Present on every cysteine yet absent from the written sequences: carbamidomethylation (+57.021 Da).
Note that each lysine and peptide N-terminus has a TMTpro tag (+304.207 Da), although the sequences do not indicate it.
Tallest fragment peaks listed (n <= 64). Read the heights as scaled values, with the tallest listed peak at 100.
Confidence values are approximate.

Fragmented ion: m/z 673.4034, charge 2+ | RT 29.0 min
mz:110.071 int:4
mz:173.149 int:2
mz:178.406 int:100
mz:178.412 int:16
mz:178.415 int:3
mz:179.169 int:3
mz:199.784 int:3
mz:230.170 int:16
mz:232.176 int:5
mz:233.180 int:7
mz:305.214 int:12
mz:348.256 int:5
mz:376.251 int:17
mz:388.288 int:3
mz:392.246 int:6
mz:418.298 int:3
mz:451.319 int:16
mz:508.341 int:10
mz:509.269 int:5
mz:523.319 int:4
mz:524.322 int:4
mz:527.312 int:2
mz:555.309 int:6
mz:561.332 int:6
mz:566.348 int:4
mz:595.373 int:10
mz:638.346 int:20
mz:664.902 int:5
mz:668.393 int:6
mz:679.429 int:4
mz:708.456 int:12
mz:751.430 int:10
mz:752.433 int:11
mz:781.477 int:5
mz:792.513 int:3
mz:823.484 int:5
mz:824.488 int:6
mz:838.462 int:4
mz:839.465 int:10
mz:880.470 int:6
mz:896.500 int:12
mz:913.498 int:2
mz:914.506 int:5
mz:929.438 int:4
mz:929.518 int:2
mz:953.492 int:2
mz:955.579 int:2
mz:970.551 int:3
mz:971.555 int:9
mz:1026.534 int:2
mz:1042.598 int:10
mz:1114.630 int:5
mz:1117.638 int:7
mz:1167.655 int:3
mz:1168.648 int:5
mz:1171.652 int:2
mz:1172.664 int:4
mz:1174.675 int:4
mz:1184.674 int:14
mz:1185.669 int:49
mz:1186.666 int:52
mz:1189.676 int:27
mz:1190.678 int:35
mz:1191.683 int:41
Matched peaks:
- y(1) +K, 451.319
- y(2) +G, 508.341
- y(3) +S, 595.373
- y(4) +L, 708.456
- y(5) +D, 823.484
- y(6) +F, 970.551
- b(1) +A, 376.251
- b(2) +F, 523.319
- b(3) +D, 638.346
- b(4) +L, 751.430
- b(5) +S, 838.462
- a(1), 348.256
- tag ion, 305.214
Peptide call: AFDLSGK
ID confidence: 99%
Theoretical neutral mass: 1344.7898 Da
Matched intensity: 19%
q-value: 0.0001
Protein match: TBC1 domain family member 25 (TBC1D25, Q3MII6)
Residues: 73-79
Order not shown by the fragments: none

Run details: The sample analysed here came from Homo sapiens. Digestion protease: trypsin. Acquisition details: instrument Orbitrap Fusion Lumos, fragmentation HCD.